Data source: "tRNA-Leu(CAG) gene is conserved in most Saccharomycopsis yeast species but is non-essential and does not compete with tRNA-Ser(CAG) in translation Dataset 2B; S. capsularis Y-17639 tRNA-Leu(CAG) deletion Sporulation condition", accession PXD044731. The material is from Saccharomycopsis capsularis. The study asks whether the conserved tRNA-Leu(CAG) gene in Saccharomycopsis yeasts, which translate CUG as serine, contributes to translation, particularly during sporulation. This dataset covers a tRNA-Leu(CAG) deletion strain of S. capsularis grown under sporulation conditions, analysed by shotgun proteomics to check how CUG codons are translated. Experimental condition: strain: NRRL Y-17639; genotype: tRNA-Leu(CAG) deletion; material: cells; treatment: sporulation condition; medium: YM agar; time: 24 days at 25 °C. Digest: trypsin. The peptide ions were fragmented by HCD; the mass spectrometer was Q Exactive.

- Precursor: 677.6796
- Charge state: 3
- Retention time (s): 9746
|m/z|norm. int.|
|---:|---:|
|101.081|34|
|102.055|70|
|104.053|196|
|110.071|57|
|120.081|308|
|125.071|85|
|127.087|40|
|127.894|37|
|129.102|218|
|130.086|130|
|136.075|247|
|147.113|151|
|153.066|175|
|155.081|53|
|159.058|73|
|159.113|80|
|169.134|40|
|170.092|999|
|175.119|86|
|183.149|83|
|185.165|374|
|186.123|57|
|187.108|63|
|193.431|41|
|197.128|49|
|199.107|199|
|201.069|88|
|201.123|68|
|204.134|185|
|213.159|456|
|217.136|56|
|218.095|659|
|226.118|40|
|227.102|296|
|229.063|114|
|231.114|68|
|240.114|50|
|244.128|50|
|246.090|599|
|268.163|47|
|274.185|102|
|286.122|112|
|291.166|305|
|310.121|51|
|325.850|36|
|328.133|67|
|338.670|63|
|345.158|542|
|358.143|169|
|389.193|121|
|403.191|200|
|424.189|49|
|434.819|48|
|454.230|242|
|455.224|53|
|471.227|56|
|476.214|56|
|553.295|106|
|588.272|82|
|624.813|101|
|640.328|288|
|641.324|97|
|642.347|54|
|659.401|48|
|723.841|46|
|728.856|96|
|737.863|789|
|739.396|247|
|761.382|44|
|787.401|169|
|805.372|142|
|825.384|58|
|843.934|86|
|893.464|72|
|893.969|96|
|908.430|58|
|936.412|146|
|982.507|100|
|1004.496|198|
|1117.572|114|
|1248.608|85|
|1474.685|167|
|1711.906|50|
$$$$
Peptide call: unknown
Precursor neutral mass: 2030.017 Da